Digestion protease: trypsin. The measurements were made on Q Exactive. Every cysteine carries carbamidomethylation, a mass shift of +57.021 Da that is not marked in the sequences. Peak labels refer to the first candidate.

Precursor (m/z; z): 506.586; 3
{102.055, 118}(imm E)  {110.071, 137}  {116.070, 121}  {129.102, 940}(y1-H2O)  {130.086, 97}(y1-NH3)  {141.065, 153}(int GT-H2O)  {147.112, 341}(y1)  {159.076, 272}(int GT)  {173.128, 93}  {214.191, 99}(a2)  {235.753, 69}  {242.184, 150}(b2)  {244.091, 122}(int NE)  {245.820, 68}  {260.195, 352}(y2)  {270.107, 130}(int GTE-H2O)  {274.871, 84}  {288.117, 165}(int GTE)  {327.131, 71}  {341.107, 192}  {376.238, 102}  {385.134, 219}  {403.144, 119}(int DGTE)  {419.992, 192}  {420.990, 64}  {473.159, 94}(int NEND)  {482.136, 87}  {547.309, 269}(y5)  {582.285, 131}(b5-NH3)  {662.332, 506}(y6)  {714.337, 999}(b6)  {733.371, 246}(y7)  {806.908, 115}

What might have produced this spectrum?
#1 KLNENDAADGTEIK	99%

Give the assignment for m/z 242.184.
mz=242.184; ion=b2; description=the first 2 residues (KL), charge 1+

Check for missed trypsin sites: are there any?
1 missed: after K1.

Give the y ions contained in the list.
y1, y2, y5, y6 and y7.

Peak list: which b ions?
b2 and b6.